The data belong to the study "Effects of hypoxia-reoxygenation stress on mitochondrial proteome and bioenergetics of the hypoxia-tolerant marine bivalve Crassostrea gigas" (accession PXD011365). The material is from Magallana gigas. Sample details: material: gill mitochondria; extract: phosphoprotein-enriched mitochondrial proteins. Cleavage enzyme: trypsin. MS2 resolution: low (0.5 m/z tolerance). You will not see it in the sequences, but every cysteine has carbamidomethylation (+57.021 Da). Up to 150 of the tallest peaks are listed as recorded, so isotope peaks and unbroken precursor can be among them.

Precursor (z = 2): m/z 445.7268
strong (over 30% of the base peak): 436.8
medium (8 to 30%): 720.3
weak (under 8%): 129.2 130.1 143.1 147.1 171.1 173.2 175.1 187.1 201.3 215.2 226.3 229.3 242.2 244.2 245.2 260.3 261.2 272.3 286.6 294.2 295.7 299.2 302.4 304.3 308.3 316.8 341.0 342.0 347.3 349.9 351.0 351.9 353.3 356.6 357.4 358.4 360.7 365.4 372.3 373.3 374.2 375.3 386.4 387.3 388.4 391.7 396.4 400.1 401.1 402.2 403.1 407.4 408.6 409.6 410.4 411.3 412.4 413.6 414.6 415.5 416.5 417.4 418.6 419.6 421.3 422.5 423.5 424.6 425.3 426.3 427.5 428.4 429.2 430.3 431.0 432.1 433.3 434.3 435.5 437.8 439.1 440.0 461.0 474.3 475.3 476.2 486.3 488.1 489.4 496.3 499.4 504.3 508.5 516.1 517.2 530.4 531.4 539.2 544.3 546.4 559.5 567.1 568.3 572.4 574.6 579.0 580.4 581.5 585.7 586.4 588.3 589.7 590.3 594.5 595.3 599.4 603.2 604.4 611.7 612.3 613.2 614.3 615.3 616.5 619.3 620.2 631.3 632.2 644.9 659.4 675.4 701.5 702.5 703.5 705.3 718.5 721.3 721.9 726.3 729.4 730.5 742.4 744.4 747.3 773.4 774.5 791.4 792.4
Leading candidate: VATDEDLK
ID confidence: secure, 99%
PTMs: none
Chemical formula: C37H63N9O16
Theoretical neutral mass: 889.4393 Da
Explained intensity: 58%
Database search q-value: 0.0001
Protein match: Sorting nexin (CGI_10006896, K1PEW1)
Species: Magallana gigas
Peak annotations:
m/z 171.1: b(2)
m/z 260.3: y(2)
m/z 436.8: precursor-H2O^2
m/z 603.2: a(6)
m/z 613.2: b(6)-H2O
m/z 614.3: b(6)-H2O 13C
m/z 631.3: b(6)
m/z 632.2: b(6) 13C
m/z 720.3: y(6)
m/z 721.3: y(6) 13C
m/z 791.4: y(7)
m/z 792.4: y(7) 13C